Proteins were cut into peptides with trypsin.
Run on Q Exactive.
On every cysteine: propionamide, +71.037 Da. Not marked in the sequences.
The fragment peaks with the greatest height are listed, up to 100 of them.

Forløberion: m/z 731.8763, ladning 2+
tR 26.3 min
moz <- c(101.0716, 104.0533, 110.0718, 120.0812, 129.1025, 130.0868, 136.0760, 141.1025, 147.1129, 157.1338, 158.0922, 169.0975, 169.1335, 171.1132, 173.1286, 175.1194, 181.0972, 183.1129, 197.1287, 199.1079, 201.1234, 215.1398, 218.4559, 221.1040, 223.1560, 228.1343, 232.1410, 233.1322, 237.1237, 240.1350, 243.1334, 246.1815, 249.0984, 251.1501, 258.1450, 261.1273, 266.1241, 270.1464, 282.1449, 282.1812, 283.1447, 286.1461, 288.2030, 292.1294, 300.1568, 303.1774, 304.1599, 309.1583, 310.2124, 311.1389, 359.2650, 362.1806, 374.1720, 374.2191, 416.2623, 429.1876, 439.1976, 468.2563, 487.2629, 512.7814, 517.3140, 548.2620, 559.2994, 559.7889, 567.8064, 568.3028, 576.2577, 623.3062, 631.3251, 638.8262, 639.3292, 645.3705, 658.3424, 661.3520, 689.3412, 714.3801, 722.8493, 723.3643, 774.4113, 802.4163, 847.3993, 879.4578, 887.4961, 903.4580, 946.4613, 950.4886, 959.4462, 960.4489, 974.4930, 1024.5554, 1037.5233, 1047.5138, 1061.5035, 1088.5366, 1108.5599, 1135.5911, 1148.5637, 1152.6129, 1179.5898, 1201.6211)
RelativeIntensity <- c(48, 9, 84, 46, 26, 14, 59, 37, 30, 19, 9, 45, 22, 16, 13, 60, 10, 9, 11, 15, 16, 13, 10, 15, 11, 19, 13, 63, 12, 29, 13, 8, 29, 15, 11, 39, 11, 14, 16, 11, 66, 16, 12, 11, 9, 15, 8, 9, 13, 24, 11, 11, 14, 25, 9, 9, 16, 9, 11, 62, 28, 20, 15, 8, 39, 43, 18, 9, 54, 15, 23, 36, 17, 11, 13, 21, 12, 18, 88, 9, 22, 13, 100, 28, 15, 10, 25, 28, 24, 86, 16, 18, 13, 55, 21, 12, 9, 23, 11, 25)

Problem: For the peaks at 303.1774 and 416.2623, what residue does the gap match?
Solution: The spacing of 113.0849 matches leucine or isoleucine (L/I), whose residue mass is 113.0841.

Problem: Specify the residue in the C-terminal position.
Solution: Arginine, i.e. R.

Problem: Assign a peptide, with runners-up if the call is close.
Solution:
1) FYQHLEQTLQR - firm, 99%

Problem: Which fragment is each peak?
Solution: imm Q 101.0716 | imm H 110.0718 | imm F 120.0812 | imm Y 136.0760 | y1-NH3 158.0922 | y1 175.1194 | int(TL-H2O) 197.1287 | int(TL) 215.1398 | int(HL-CO) 223.1560 | int(LE) 243.1334 | int(HL) 251.1501 | int(QH) 266.1241 | a2 283.1447 | int(YQ) 292.1294 | y2 303.1774 | b2 311.1389 | y3 416.2623 | int(YQH) 429.1876 | b3 439.1976 | y8 2+ 512.7814 | y4 517.3140 | a4 548.2620 | y9-H2O 2+ 567.8064 | y9-NH3 2+ 568.3028 | b4 576.2577 | y5 645.3705 | y10 2+ 658.3424 | b5 689.3412 | parent-NH3 2+ 723.3643 | y6 774.4113 | y7 887.4961 | y8 1024.5554 | y9-NH3 1135.5911 | y9 1152.6129
Likely also present: MSPTTVTDPMQQK [z=2] - y1 147.1129 | y5 631.3251 | y7 847.3993 | y8 946.4613 | y9 1047.5138 | y10 1148.5637